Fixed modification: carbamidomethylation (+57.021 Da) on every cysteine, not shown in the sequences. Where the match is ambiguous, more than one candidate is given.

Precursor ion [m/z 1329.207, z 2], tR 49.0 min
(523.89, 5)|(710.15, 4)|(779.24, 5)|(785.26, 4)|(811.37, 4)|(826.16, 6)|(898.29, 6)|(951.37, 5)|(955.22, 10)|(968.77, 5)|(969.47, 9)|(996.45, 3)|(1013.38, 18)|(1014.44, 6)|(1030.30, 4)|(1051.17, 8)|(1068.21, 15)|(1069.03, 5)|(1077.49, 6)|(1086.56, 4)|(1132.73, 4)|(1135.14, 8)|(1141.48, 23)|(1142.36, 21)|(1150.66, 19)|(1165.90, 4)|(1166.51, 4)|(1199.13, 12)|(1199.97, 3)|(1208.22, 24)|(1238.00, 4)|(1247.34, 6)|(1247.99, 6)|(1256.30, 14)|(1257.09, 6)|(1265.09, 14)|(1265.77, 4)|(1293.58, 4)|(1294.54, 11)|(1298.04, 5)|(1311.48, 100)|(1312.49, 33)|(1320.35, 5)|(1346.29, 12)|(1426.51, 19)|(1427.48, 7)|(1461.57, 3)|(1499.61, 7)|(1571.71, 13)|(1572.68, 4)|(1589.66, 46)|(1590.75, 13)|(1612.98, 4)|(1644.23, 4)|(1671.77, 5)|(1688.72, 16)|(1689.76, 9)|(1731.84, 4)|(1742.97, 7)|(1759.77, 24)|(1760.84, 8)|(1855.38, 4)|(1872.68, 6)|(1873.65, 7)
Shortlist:
1. IEDQLGELAVYDGLKSFYNLKNK (99%)
PTMs: none
From protein: Enolase (eno, A0A2T5IN80)
Location: 410-432
Protein's organism: Trichococcus patagoniensis
Order not shown by the fragments: I1-E2, L5-E7, G13-L14, Y18-N22
Explained peaks:
y6: 779.24
y8: 1013.38
y9: 1141.48
y11: 1311.48
y12: 1426.51
y13: 1589.66
y14: 1688.72
y15: 1759.77
y19^2+: 1086.56
y20^2+: 1150.66
y21^2+: 1208.22
b7: 785.26
b8: 898.29
b9: 969.47
b10: 1068.21
b12: 1346.29
b16: 1731.84
b22^2+: 1256.30
y8-NH3: 996.45
y11-H2O: 1293.58
y11-NH3: 1294.54
y13-H2O: 1571.71
y14-NH3: 1671.77
b9-H2O: 951.37
b10-NH3: 1051.17
b14-NH3: 1499.61
b21^2+ or y21-H2O^2+: 1199.13
y8 isotope: 1014.44
b10 isotope: 1069.03
y9 isotope: 1142.36
y11 isotope: 1312.49
y12 isotope: 1427.48
y13 isotope: 1590.75
y14 isotope: 1689.76
y15 isotope: 1760.84

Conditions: The sample is from Trichococcus patagoniensis. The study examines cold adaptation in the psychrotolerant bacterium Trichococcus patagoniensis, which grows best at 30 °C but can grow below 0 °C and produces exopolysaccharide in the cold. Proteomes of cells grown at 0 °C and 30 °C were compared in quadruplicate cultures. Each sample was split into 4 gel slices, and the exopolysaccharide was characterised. Sample conditions: strain: DSM 18806T; material: cells; treatment: growth at 0 °C; extract: French press lysate, in-gel tryptic digest; fraction: gel slice c. Proteins were cut into peptides with trypsin. Peptides were fragmented with CID and the spectra were recorded on LTQ Orbitrap. Expect fragment mass errors of up to 0.5 m/z.